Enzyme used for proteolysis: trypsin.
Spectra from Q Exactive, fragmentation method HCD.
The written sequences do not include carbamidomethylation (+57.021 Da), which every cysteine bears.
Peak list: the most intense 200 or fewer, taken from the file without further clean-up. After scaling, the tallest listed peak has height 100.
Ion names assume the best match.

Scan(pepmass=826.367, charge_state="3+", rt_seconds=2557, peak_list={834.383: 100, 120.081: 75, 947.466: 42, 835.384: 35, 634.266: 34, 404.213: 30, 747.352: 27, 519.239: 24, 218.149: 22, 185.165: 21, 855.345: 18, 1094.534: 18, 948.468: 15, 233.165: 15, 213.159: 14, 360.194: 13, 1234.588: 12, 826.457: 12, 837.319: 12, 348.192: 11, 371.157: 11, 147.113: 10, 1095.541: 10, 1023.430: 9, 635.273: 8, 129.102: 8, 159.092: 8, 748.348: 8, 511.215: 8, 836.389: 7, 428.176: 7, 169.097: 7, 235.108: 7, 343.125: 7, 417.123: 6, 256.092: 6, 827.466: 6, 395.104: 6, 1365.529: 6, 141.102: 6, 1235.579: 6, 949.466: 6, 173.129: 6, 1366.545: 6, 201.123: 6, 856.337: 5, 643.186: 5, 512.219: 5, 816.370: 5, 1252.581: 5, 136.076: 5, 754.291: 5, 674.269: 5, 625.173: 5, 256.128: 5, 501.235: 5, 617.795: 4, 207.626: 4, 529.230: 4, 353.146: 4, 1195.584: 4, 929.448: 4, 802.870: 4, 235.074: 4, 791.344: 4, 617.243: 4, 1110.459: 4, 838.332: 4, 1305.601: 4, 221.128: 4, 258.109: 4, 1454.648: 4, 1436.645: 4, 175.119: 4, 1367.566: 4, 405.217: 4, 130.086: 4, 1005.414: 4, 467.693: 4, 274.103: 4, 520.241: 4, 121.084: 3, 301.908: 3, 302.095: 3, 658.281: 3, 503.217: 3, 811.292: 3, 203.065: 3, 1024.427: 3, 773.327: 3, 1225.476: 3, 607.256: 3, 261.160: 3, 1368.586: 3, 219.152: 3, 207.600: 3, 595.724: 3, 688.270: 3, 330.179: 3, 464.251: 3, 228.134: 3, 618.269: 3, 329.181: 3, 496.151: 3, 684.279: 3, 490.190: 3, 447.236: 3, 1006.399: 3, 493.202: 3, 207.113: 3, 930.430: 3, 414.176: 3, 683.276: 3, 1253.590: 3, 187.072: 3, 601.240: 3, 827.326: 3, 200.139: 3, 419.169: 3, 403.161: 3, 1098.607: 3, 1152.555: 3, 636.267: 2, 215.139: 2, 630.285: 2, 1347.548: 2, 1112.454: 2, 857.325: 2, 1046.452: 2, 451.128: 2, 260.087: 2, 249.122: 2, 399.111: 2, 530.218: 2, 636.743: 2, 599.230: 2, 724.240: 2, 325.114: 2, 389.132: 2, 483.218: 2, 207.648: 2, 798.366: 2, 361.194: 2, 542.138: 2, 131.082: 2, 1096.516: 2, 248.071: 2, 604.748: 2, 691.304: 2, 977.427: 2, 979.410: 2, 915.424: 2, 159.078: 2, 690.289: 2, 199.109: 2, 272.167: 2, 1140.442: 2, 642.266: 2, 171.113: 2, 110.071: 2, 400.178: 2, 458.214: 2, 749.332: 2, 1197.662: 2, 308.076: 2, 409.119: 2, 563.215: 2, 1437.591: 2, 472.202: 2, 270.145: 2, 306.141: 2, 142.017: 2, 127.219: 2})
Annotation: 147.113 y1 +K, 218.149 y2 +A, 404.213 y4 +GE, 519.239 y5 +D, 634.266 y6 +D, 747.352 y7 +I, 834.383 y8 +S, 947.466 y9 +I, 1094.534 y10 +F, 1195.584 y11 +T, 1454.648 y14 +SDG, 213.159 b2 +LV, 360.194 b3 +M[Oxidation], 607.256 b5 +SC, 754.291 b6 +M[Oxidation], 855.345 b7 +T, 1023.430 b9 +PA, 1110.459 b10 +S, 1225.476 b11 +D, 129.102 y1-H2O, 130.086 y1-NH3, 200.139 y2-H2O, 201.123 y2-NH3, 329.181 y3-H2O, 617.243 y6-NH3, 816.370 y8-H2O, 929.448 y9-H2O, 1234.588 y12-H2O, 617.795 y12-H2O²⁺, 1436.645 y14-H2O, 802.870 y16-H2O²⁺, 690.289 b6-CH4SO, 791.344 b7-CH4SO, 1005.414 b9-H2O, 185.165 a2, 141.102 internal PA-CO, 169.097 internal PA, 171.113 internal TP-CO, 187.072 internal GE, 199.109 internal TP, 203.065 internal SD, 221.128 internal TF-CO, 233.165 internal FI-CO, 235.074 internal M[Oxidation]S, 248.071 internal SC, 249.122 internal TF, 256.092 internal ASD-H2O, 256.128 internal PAS, 258.109 internal GEA, 260.087 internal SDG, 261.160 internal FI, 270.145 internal TPA, 274.103 internal ASD, 302.095 internal DGE, 330.179 internal FIS-H2O, 348.192 internal FIS, 371.157 internal PASD, 395.104 internal M[Oxidation]SC, 409.119 internal CM[Oxidation]T, 417.123 internal DDGE, 428.176 internal PASDG, 496.151 internal SCM[Oxidation]T, 542.138 internal M[Oxidation]SCM[Oxidation], 120.081 F immonium, 121.084 F immonium+i, 219.152 y2+i, 361.194 b3+i, 405.217 y4+i, 520.241 y5+i, 635.273 y6+i, 835.384 y8+i, 836.389 y8+2i, 948.468 y9+i, 949.466 y9+2i, 1024.427 b9+i, 1095.541 y10+i
Ranked matches:
#1 LVM[Oxidation]SCM[Oxidation]TPASDGTFISIDDGEAK [near certain]
PTMs: oxidation on M3 and oxidation on M6
Calculated monoisotopic mass: 2476.0808 Da
Matched intensity: 70%
Bonds covered: 18 of 22
Precursor neutral mass: 2476.079 Da
Order not fixed by the main ion series: L1-V2, S4-C5, P8-A9, G20-E21